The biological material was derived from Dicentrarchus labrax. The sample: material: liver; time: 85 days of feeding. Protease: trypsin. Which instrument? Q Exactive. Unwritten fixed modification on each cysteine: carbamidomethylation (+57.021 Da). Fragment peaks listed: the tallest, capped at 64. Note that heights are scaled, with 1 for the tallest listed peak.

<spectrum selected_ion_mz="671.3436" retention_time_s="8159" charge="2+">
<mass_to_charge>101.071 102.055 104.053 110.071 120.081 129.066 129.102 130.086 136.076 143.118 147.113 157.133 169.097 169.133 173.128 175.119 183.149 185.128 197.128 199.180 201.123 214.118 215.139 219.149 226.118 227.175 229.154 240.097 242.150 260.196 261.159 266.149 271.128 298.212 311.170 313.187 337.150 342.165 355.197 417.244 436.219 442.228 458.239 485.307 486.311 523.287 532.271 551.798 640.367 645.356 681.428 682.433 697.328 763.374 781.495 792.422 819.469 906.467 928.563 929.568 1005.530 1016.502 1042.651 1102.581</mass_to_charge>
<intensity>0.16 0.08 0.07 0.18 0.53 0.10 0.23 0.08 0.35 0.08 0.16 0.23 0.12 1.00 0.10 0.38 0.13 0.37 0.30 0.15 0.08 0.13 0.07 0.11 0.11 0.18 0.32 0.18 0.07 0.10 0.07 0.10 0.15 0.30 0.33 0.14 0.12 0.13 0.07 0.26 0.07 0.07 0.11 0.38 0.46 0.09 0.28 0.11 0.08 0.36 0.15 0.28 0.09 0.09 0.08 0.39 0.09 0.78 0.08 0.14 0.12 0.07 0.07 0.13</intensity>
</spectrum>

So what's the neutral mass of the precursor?
1340.673 Da; that is (m/z − 1.00728) times 2.

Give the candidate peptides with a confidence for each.
[-17.0265]-QQPVNFLDLER
Probability correct: 99%
Runners-up: nothing close

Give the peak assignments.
{"175.119": "y1 +R", "417.244": "y3 +LE", "532.271": "y4 +D", "645.356": "y5 +L", "792.422": "y6 +F", "906.467": "y7 +N", "1005.530": "y8 +V", "1102.581": "y9 +P", "551.798": "y9++", "240.097": "b2 +[-17.0265]-QQ", "337.150": "b3 +P", "436.219": "b4 +V", "697.328": "b6 +NF", "311.170": "int PVN", "458.239": "int PVNF", "101.071": "imm Q", "102.055": "imm E", "120.081": "imm F"}

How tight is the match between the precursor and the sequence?
Calculation gives m/z 671.3435, hence an error of +0.1 ppm.

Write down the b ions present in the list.
b2, b3, b4 and b6.

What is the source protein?
Arylsulfatase A (arsa, A0A8C4NTJ8), residues 190 to 200.

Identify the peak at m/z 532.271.
The peak at m/z 532.271 belongs to y4, i.e. the last 4 residues (DLER), charge 1+.